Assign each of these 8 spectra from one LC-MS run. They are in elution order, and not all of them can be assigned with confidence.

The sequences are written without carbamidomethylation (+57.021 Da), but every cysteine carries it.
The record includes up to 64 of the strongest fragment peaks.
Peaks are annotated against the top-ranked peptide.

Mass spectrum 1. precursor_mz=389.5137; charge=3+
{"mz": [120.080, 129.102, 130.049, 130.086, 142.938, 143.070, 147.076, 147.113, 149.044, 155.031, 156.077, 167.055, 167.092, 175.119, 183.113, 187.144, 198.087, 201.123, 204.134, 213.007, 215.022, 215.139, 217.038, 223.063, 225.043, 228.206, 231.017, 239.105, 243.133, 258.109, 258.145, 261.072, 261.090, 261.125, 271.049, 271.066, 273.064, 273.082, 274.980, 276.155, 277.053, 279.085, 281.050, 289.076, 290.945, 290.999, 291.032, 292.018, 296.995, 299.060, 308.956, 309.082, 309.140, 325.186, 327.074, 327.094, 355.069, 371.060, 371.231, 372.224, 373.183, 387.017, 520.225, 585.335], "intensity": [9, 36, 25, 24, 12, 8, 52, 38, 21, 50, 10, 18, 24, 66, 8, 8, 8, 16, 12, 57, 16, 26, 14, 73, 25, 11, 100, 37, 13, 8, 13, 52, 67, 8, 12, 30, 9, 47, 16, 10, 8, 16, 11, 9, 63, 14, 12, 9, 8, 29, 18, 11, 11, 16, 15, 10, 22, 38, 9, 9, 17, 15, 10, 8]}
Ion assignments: -
Peptide candidates: no peptide assigned

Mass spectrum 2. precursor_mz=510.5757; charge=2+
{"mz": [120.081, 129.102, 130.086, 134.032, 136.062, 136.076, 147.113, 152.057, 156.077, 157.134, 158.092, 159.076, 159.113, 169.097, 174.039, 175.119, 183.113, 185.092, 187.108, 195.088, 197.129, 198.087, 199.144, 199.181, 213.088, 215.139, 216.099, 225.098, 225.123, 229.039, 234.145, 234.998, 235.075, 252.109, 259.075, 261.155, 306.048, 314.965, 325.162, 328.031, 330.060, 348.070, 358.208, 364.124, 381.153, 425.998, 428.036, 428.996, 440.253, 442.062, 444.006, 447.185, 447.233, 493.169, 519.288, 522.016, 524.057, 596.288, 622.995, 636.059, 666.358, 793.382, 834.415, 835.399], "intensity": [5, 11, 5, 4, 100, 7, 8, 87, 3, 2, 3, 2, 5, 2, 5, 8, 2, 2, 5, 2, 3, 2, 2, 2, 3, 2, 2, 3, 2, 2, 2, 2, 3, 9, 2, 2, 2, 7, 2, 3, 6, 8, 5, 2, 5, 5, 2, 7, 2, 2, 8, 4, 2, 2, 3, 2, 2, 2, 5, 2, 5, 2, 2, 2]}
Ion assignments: -
Peptide candidates: no reliable match

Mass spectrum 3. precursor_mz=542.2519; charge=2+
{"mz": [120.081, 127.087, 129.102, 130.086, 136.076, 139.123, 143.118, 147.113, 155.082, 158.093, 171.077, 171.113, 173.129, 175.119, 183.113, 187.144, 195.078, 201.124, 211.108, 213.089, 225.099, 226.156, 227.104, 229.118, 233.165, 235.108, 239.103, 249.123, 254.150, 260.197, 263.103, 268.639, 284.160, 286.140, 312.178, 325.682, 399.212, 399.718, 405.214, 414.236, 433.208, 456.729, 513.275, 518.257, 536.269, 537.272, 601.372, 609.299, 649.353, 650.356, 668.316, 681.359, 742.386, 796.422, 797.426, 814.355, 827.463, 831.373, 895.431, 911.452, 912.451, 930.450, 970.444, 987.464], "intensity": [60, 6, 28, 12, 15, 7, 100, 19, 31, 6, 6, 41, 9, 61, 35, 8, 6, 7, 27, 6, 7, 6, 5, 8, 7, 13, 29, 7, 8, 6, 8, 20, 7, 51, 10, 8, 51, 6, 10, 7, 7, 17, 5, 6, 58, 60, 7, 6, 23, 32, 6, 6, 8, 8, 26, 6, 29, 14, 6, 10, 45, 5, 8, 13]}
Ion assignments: -
Peptide candidates: no confident match
Part of the spectrum fits: GLDFLHSHR (2+), giving b2 171.113, y1 175.119, b3 286.140, y2 312.178, y3 399.212, b4 433.208, y4 536.269, y5 649.353, y6 796.422, y7 911.452

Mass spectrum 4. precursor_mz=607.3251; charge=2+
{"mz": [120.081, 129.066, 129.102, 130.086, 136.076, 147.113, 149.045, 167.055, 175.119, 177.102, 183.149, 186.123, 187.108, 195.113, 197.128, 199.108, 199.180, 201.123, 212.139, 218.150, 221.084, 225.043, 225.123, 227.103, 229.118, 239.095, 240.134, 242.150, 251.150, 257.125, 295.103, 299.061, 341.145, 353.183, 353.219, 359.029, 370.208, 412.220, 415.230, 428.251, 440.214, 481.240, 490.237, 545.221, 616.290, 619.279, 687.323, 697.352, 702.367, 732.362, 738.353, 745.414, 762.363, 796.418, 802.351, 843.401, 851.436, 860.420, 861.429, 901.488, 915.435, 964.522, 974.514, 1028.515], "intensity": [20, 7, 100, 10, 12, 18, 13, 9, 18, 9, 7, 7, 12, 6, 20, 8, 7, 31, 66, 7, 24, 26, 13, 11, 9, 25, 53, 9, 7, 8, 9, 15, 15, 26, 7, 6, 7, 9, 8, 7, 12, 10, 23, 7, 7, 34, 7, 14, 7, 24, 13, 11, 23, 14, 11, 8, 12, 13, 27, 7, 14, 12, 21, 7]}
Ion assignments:
147.113 → y1 +K
687.323 → y5
802.351 → y6 +D
915.435 → y7 +I
1028.515 → y8 +L
186.123 → b2 +KG
129.102 → y1-H2O
130.086 → y1-NH3
120.081 → immonium F
136.076 → immonium Y
Peptide candidates:
1) KGLIDYETFK, 75%

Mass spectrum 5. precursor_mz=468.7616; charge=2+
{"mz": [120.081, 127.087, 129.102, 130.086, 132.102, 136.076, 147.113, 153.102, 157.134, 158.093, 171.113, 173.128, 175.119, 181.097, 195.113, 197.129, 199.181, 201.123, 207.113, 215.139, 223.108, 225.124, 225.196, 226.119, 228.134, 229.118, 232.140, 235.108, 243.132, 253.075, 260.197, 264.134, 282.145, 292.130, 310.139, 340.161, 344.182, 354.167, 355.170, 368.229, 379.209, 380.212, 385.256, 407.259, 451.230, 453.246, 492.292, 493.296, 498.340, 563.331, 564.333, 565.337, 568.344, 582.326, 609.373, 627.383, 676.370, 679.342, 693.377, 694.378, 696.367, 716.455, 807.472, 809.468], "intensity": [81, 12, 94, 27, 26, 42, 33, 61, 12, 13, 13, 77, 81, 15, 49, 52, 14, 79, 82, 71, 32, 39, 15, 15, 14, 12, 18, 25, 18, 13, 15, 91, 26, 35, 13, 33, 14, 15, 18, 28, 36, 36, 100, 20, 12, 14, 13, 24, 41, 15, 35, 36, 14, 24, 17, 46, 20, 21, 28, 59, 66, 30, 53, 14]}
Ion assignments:
147.113 → y1 +K
565.337 → y4 +RYV
694.378 → y5 +E
807.472 → y6 +L
243.132 → b2 +EL
129.102 → y1-H2O
130.086 → y1-NH3
676.370 → y5-H2O
225.124 → b2-H2O
354.167 → b3-H2O
215.139 → a2
344.182 → a3
136.076 → immonium Y
Peptide candidates:
1) ELERYVK, 65%

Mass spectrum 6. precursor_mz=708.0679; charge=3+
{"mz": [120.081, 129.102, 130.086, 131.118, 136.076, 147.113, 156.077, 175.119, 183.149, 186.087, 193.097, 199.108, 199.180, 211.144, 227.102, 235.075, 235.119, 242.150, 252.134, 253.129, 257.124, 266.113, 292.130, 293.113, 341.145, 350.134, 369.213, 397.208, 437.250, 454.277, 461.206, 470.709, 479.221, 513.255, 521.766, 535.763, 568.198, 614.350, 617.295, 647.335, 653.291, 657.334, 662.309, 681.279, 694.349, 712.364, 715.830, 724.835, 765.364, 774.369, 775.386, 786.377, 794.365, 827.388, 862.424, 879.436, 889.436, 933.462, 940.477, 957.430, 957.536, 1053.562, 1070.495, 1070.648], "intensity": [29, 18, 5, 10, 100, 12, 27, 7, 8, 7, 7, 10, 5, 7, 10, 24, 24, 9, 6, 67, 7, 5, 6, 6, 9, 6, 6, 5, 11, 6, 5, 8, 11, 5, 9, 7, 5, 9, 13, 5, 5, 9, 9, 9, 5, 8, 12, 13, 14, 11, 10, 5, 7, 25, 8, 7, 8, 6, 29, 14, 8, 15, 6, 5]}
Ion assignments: -
Peptide candidates: unknown

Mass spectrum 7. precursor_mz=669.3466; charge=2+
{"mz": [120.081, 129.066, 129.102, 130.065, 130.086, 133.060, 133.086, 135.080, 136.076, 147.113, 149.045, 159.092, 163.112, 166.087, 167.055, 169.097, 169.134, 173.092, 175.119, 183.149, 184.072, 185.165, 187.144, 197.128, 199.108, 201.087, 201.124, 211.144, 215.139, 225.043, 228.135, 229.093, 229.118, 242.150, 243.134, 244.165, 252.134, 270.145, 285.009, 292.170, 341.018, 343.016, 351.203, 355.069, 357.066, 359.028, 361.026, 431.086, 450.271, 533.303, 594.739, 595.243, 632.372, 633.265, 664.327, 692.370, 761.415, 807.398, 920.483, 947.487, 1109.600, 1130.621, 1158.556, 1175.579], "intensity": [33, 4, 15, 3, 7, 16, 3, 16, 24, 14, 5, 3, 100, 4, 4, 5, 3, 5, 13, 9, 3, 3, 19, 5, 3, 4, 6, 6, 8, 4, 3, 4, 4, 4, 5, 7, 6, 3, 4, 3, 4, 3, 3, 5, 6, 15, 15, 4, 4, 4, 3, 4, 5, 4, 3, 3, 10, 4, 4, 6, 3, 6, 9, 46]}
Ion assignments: -
Peptide candidates: unassigned

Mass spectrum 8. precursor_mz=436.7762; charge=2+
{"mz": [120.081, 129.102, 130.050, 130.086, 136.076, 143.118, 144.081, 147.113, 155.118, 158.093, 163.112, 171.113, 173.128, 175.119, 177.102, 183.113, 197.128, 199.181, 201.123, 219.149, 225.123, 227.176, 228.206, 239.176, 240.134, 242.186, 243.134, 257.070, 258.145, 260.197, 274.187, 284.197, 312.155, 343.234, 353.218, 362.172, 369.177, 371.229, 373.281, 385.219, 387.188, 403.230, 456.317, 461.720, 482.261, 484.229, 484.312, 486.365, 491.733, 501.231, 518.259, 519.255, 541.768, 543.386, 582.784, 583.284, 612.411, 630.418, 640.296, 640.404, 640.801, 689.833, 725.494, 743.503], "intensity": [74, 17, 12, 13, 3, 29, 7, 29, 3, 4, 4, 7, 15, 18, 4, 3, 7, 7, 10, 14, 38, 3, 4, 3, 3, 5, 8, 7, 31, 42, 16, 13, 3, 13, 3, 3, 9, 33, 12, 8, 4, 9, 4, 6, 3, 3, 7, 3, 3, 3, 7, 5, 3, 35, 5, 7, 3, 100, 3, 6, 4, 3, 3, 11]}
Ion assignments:
147.113 → y1 +K
260.197 → y2 +I
373.281 → y3 +L
630.418 → y5 +KE
743.503 → y6 +L
243.134 → b2 +EL
371.229 → b3 +K
129.102 → y1-H2O
130.086 → y1-NH3
242.186 → y2-H2O
484.312 → y4-H2O
612.411 → y5-H2O
725.494 → y6-H2O
225.123 → b2-H2O
353.218 → b3-H2O
482.261 → b4-H2O
343.234 → a3
199.181 → internal LI-CO
227.176 → internal LI
240.134 → internal KE-H2O
258.145 → internal KE
Peptide candidates:
1) ELKELIK, 45%
2) ELKELLK, 45%
Leucine and isoleucine cannot be told apart here.

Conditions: This sample is of Homo sapiens origin. The study asks how acute myeloid leukemia cells become resistant to venetoclax and gilteritinib, with RAS pathway stimulation as the suspected cause. Kinome profiling by multiplexed kinase inhibitor bead enrichment compared MOLM-14 cells with wild type or G12C-mutant NRAS, either treatment-naive or venetoclax resistant. Sample details: strain: MOLM-14; material: cells; genotype: NRAS G12C; extract: multiplexed kinase inhibitor bead enrichment. Digest: trypsin. Acquisition details: instrument Q Exactive HF, fragmentation HCD.